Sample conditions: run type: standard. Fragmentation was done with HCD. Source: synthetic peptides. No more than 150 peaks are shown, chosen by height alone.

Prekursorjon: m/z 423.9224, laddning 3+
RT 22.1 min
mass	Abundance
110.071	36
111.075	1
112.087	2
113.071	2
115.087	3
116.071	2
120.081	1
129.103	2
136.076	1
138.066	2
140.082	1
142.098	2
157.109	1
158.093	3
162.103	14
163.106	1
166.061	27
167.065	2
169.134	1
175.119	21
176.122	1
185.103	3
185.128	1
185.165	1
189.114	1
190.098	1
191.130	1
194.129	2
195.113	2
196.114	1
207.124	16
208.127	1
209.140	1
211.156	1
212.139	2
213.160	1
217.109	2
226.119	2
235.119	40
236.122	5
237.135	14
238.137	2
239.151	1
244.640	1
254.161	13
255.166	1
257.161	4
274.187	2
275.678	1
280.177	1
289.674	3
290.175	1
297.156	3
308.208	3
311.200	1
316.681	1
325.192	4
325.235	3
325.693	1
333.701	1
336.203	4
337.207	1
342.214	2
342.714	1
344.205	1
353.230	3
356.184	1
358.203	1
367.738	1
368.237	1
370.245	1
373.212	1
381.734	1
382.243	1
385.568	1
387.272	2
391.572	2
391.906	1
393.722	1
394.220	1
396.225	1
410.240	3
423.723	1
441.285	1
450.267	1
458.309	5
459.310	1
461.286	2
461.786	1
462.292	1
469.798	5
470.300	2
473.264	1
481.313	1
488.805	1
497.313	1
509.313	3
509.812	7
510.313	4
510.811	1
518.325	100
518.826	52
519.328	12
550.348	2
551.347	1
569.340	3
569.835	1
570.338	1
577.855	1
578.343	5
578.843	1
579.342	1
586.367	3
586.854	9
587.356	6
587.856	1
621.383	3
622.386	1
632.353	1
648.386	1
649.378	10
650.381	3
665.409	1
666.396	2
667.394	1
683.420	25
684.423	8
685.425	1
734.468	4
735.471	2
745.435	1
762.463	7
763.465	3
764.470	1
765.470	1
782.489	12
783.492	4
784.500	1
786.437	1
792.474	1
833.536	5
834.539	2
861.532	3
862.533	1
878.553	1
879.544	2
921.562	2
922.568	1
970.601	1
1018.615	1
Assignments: 175.119 y1; 274.187 y2; 387.272 y3; 458.309 y4; 586.367 y5; 683.420 y6; 342.214 y6++; 782.489 y7; 469.798 y8++; 518.325 y9++; 586.854 y10++; 391.572 y10+++; 235.119 b2; 244.640 b4++; 157.109 y1-H2O; 158.093 y1-NH3; 257.161 y2-NH3; 370.245 y3-NH3; 441.285 y4-NH3; 921.562 y8-NH3; 461.286 y8-NH3++; 1018.615 y9-NH3; 509.812 y9-NH3++; 578.343 y10-NH3++; 217.109 b2-H2O; 207.124 a2; 185.128 int AL; 185.165 int LV-CO; 213.160 int LV; 226.119 int PQ; 254.161 int PR; 297.156 int PQA; 353.230 int PRV; 396.225 int VPQA; 410.240 int PQAL; 649.378 int PRVPQA; 110.071 immonium H; 112.087 immonium R-NH3; 111.075 immonium H iso1; 176.122 y1 iso1; 208.127 a2 iso1; 236.122 b2 iso1; 255.166 int PR iso1; 342.714 y6++ iso1; 391.906 y10+++ iso1; 459.310 y4 iso1; 461.786 y8-NH3++ iso1; 470.300 y8++ iso1; 510.313 y9-NH3++ iso1; 510.811 y9-NH3++ iso2; 518.826 y9++ iso1; 519.328 y9++ iso2; 578.843 y10-NH3++ iso1; 579.342 y10-NH3++ iso2; 587.356 y10++ iso1; 587.856 y10++ iso2; 650.381 int PRVPQA iso1; 684.423 y6 iso1; 685.425 y6 iso2; 783.492 y7 iso1; 784.500 y7 iso2; 922.568 y8-NH3 iso1
Best candidate: PHPRVPQALVR
Probability correct: 99%
Monoisotopic mass: 1268.7466 Da | Mass error: -0.9 ppm | Bond coverage: 10 of 10 | Neutral mass: 1268.745 Da | Residues whose order the peaks leave open: none